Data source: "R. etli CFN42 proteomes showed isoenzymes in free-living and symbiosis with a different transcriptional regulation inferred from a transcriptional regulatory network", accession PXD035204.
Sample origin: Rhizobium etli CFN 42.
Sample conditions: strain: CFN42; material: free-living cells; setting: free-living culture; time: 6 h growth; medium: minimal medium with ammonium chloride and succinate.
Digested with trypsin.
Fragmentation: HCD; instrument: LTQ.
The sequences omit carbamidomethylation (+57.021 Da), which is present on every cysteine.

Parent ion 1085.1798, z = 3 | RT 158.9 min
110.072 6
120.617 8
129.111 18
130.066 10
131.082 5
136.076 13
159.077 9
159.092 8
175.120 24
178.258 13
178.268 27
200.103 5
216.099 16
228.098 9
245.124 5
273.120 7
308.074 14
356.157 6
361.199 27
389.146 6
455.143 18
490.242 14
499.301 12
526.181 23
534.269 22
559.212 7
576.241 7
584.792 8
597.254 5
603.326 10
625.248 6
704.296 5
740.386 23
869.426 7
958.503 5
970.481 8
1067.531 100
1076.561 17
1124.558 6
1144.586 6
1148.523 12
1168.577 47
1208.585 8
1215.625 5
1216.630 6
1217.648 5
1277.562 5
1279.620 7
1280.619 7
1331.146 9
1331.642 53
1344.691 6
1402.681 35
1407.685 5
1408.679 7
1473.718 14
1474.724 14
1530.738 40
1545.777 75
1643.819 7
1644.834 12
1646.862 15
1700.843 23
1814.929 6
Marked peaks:
175.120  y1 +R
361.199  y2 +W
490.242  y3 +E
603.326  y4 +I
740.386  y5 +H
869.426  y6 +E
970.481  y7 +T
1067.531  y8 +P
534.269  y8 2+
1168.577  y9 +T
584.792  y9 2+
1331.642  y10 +Y
1402.681  y11 +A
1473.718  y12 +A
1530.738  y13 +G
1643.819  y14 +L
1700.843  y15 +G
159.077  b2 +GT
228.098  b3-H2O
356.157  b4-H2O
576.241  b6-H2O
704.296  b8-H2O
131.082  a2
200.103  AQ internal
216.099  SQ internal
273.120  SQG internal
389.146  DSW internal
110.072  Imm-H
136.076  Imm-Y
159.092  Imm-W
1474.724  y12 13C
1644.834  y14 13C
Proposed sequence: GTSQGYGAQTDSWTLGLGAAYTPTEHIEWR 0.99
Mods: none
Elemental formula: C144H209N39O48
Monoisotopic mass: 3252.5112 Da
Share of listed intensity explained: 61%
Cleavages seen: 16 of 29
Protein: Probable outer membrane protein (RHE_CH01812, Q2K981)
Position in protein: 339-368
Neutral mass: 3252.518 Da
Residues the ladder does not order: G1-T2, S3-L15